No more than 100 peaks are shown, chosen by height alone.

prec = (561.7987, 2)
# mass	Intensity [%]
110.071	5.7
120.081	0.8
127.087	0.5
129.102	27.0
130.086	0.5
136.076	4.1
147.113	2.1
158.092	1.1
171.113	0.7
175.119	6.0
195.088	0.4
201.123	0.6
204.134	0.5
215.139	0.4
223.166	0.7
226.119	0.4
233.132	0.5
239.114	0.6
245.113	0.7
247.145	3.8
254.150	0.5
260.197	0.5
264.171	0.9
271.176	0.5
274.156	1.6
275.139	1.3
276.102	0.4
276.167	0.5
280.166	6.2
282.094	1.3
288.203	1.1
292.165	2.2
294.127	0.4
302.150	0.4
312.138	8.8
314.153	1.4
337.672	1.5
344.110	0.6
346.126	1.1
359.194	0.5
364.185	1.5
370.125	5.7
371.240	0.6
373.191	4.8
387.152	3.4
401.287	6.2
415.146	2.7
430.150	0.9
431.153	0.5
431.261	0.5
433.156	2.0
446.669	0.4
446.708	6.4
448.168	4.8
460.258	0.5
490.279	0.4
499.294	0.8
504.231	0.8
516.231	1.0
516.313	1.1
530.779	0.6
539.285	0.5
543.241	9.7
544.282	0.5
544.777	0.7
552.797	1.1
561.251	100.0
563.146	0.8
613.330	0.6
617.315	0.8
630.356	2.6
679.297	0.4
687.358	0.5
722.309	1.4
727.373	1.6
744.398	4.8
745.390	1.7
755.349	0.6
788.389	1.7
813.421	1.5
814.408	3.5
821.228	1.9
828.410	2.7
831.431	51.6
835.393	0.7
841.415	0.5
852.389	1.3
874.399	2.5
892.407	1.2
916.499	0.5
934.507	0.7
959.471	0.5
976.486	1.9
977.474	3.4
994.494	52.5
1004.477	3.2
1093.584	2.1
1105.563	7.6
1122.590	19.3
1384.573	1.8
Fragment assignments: 175.119 is y1 +R, 288.203 is y2 +L, 401.287 is y3 +L, 516.313 is y4 +D, 630.356 is y5 +N, 744.398 is y6 +N, 831.431 is y7 +S, 994.494 is y8 +Y, 292.165 is b2 +KY, 722.309 is b6, 835.393 is b7 +L, 158.092 is y1-NH3, 271.176 is y2-NH3, 613.330 is y5-NH3, 727.373 is y6-NH3, 813.421 is y7-H2O, 814.408 is y7-NH3, 976.486 is y8-H2O, 977.474 is y8-NH3, 274.156 is b2-H2O, 275.139 is b2-NH3, 264.171 is a2, 552.797 is parent-H2O^2, 1122.590 is parent, 431.153 is SNND internal, 136.076 is imm Y
Suggested sequence: KYSNNDLLR
Chance of being right: 99%
Molecular formula: C48H79N15O16 | Monoisotopic mass: 1121.5829 Da | Error: -0.1 ppm | Intensity explained: 41% | Measured neutral mass: 1121.583 Da | Order not shown by the fragments: none

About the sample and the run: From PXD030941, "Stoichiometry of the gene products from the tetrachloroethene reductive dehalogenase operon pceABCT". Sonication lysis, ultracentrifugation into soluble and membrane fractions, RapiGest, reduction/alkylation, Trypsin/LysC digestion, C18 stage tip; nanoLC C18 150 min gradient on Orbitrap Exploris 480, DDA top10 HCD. The proteins had been digested by trypsin. Instrument for these spectra: Orbitrap Exploris 480.